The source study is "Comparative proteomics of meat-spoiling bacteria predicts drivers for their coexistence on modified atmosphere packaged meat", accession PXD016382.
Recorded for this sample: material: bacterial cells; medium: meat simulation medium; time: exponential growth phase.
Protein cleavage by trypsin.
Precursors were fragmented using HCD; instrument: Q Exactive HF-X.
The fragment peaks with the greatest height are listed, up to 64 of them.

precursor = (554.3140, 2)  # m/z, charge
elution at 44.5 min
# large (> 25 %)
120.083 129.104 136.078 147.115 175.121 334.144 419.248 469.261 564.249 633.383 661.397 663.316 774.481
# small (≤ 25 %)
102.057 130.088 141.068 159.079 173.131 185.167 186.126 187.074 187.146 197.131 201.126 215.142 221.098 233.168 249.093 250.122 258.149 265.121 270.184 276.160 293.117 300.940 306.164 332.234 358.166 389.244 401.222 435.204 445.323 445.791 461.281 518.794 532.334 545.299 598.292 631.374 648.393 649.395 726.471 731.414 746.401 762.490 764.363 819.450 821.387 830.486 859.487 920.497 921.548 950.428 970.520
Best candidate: ADFLSEIGKK, firm, 99%
Formula: C50H82N12O16 | Monoisotopic mass: 1106.5972 Da | Backbone bonds with an ion: 7 of 9 | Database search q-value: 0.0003 | From protein: Catalase (RAK27_11075, A0AAW9JRT4) | Location: 82-91
Fragment ions: 102.057 is imm E, 120.083 is imm F, 129.104 is y1-18, 130.088 is y1-17, 147.115 is y1, 159.079 is a2, 187.074 is b2, 332.234 is y3, 334.144 is b3, 445.323 is y4, 461.281 is y8^2+, 518.794 is y9^2+, 661.397 is y6, 774.481 is y7, 921.548 is y8